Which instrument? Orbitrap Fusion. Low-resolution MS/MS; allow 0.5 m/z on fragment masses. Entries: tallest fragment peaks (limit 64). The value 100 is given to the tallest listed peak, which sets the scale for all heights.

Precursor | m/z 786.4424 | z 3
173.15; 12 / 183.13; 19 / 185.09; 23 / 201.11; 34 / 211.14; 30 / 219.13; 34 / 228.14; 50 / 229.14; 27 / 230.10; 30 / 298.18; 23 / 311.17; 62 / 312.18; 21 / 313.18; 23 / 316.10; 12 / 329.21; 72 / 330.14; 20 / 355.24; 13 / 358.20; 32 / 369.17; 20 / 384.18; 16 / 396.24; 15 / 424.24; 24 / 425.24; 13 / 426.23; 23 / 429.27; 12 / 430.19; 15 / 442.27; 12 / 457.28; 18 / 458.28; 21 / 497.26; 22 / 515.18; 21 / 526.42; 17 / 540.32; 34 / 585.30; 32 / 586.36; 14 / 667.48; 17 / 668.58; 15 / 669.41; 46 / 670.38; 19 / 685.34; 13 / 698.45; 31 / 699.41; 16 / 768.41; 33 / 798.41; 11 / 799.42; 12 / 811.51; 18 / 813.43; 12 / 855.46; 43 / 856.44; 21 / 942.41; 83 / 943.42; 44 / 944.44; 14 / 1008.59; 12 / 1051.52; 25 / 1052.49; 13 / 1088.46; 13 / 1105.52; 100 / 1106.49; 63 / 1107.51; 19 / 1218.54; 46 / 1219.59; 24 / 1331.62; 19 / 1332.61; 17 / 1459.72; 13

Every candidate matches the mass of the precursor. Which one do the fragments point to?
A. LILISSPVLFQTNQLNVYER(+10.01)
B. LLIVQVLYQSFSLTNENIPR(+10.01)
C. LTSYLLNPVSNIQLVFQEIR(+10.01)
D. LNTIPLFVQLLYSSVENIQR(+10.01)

Result: D, LNTIPLFVQLLYSSVENIQR(+10.01).

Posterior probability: 99%
Fragment matches:
185.09 → y1
211.14 → b2-NH3
228.14 → b2
311.17 → b3-H2O
313.18 → y2
329.21 → b3
424.24 → b4-H2O
426.23 → y3
442.27 → b4
540.32 → y4
669.41 → y5
670.38 → y5 iso1
768.41 → y6
799.42 → b7
855.46 → y7
856.44 → y7 iso1
942.41 → y8
943.42 → y8 iso1
1008.59 → b9-H2O
1088.46 → y9-NH3
1105.52 → y9
1106.49 → y9 iso1
1218.54 → y10
1219.59 → y10 iso1
1331.62 → y11
1332.61 → y11 iso1
1459.72 → y12